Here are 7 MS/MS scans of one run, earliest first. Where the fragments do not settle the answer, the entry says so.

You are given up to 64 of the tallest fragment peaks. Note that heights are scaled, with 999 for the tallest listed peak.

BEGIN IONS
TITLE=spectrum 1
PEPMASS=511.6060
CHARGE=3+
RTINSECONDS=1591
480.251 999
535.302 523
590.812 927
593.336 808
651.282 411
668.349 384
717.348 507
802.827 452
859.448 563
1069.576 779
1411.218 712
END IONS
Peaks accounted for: 480.251 (y4); 535.302 (y9++); 590.812 (y10-NH3++); 593.336 (y5); 859.448 (y7); 1069.576 (y9)
Top candidate: PTHQPIEHIASFR (85%); alternatively something else (15%)
Modifications: none; Molecular formula: C69H105N21O19; Termini: one end was not made by the enzyme; Stretches of unproven order: P1-Q4, P5-I6, E7-H8, A10-R13

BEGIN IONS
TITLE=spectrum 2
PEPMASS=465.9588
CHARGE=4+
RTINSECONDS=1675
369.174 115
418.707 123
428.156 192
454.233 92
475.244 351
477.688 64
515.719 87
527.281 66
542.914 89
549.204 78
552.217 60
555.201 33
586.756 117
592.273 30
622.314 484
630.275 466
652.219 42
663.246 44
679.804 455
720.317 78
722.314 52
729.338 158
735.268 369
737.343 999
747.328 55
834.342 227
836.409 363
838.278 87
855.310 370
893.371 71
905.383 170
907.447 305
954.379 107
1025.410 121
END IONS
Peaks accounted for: -
Top candidate: none found

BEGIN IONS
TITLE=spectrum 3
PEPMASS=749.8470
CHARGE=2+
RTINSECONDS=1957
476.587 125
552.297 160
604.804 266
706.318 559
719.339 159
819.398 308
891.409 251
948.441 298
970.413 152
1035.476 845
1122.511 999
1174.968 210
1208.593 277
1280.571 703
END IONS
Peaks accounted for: -
Top candidate: no reliable match

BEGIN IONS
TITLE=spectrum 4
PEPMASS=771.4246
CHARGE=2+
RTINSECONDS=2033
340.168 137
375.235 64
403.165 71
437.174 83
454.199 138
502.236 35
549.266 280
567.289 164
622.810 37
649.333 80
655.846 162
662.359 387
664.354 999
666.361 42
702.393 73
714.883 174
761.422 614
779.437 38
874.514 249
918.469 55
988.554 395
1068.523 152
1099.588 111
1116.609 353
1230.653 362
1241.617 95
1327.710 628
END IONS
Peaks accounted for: -
Top candidate: no reliable match

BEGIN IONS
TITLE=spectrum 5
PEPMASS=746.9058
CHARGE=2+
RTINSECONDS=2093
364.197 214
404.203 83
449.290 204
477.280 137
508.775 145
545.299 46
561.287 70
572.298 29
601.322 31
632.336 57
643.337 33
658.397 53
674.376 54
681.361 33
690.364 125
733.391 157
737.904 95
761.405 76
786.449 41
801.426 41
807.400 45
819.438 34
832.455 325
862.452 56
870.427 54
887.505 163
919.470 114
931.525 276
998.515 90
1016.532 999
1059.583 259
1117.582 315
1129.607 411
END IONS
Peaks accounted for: 364.197 (b3); 449.290 (a4); 477.280 (b4); 508.775 (y10++); 561.287 (y5); 674.376 (y6); 681.361 (y13-H2O++); 690.364 (y13++); 737.904 (precursor-H2O++); 761.405 (y7); 801.426 (b8-H2O); 819.438 (b8); 862.452 (y8); 919.470 (y9); 998.515 (y10-H2O); 1016.532 (y10); 1129.607 (y11)
Top candidate: LPH[+15.9949]LPGTSIEGVEK (55%); alternatively LP[+15.9949]HLPGTSIEGVEK (20%); alternatively something else (25%)

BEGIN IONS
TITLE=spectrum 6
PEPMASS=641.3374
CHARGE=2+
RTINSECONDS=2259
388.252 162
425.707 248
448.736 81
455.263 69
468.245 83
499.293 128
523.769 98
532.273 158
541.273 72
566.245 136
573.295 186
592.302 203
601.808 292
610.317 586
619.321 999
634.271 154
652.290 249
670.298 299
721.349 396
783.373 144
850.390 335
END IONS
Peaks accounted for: 388.252 (y3); 448.736 (y7++); 468.245 (y8-H2O++); 499.293 (b5); 532.273 (y9-H2O++); 541.273 (y9++); 652.290 (y5-H2O); 670.298 (y5); 783.373 (y6)
Top candidate: TVQGLIEELQK and an aluminium ion in place of three protons (+23.958 Da), position not fixed by the fragments (90%)

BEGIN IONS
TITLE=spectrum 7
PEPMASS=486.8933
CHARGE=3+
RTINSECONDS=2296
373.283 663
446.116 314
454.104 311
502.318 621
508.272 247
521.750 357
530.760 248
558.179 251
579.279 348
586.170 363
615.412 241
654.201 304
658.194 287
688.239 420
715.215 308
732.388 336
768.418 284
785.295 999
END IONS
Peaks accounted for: 373.283 (y3); 446.116 (internal YE[+23.9581]E); 502.318 (y4); 521.750 (y8-H2O++); 530.760 (y8++); 579.279 (y9++); 615.412 (y5); 715.215 (b6); 785.295 (internal PYE[+23.9581]ELE)
Top candidate: GDEPYEELEILK plus an aluminium ion in place of three protons (+23.958 Da), site not determined (90%)

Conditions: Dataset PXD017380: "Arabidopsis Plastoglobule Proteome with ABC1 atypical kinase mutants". Biological source: Arabidopsis thaliana. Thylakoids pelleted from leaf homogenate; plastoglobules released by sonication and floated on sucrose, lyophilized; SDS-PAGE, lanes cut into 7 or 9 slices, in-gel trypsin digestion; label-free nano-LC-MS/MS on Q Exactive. Sample details: strain: Col-0; time: 2.5 weeks growth; medium: soil, 16 hour photoperiod. Proteolysis: trypsin. The mass spectrometer was Q Exactive.